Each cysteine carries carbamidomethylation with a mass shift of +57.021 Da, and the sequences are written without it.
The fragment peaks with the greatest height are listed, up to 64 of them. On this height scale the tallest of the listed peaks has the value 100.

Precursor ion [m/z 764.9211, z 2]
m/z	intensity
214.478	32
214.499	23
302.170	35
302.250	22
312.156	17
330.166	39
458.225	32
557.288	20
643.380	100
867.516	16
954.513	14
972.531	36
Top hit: K[Lactyl]EQVETVPQATVK - 0.40
Measured neutral mass: 1527.828 Da
Fragment annotation:
214.478	32	none
214.499	23	none
302.170	35	a2
302.250	22	none
312.156	17	b2-H2O
330.166	39	b2
458.225	32	b3
557.288	20	b4
643.380	100	y6
867.516	16	none
954.513	14	y9-H2O
972.531	36	y9

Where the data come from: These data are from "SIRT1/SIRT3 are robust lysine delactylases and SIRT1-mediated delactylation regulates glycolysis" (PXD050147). Sampled organism(s): Homo sapiens. The sample: strain: HepG2; material: cells; health: hepatoblastoma; genotype: SIRT1 knockout; extract: lysine lactylation peptide enrichment (pan anti-Kla). The peptides come from proteins digested with trypsin. The fragmentation method was HCD, and the measurements were made on Q Exactive HF.